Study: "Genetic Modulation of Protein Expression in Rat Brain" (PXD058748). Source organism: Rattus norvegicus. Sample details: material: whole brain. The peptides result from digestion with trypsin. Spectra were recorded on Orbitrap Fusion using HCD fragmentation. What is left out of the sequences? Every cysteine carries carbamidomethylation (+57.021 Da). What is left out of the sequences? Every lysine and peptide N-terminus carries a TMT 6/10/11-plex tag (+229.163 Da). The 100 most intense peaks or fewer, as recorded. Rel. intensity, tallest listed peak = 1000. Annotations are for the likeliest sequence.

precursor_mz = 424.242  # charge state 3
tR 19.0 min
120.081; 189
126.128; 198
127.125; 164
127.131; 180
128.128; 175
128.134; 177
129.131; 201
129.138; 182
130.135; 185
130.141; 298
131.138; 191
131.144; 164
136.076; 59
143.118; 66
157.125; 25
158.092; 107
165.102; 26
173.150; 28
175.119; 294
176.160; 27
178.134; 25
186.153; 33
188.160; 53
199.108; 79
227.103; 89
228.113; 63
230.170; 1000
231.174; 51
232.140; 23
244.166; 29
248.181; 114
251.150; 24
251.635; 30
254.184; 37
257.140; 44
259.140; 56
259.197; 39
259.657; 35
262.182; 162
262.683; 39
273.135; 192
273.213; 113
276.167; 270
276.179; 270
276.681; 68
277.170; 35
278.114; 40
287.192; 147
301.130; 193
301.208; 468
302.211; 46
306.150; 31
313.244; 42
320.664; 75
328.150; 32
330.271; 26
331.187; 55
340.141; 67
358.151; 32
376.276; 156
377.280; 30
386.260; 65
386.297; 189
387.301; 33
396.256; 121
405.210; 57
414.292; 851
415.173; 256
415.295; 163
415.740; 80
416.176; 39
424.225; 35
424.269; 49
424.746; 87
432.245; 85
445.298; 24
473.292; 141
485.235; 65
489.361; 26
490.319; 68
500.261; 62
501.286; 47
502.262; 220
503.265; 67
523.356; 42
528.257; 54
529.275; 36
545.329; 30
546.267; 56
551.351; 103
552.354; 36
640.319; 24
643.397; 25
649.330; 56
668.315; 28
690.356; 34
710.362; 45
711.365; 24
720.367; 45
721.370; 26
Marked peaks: 175.119 = y1 +R; 276.167 = y2 +T; 405.210 = y3 +E; 502.262 = y4 +P; 251.635 = y4++; 649.330 = y5 +F; 720.367 = y6 +A; 301.208 = b1 +A; 414.292 = b2 +I; 551.351 = b3 +H; 276.179 = b3++; 158.092 = y1-NH3; 259.140 = y2-NH3; 485.235 = y4-NH3; 273.213 = a1; 386.297 = a2; 523.356 = a3; 199.108 = int. PE-CO; 227.103 = int. PE; 251.150 = int. IH; 328.150 = int. PET; 120.081 = F immonium; 230.170 = cleaved tag; 126.128 = tag reporter; 127.125 = tag reporter; 127.131 = tag reporter; 128.128 = tag reporter; 128.134 = tag reporter; 129.131 = tag reporter; 129.138 = tag reporter; 130.135 = tag reporter; 130.141 = tag reporter; 131.138 = tag reporter; 131.144 = tag reporter; 231.174 = cleaved tag iso1; 276.681 = b3++ iso1; 277.170 = y2 iso1; 302.211 = b1 iso1; 387.301 = a2 iso1; 415.295 = b2 iso1; 503.265 = y4 iso1; 552.354 = b3 iso1; 721.370 = y6 iso1
Peptide call: AIHAFPETR
Reliability: 99%
Mods: only the fixed ones
Elemental formula: C55[13C]4H92N15[15N]O15
Matched intensity: 67%
Backbone bonds with an ion: 8 of 8
Residues whose order the peaks leave open: none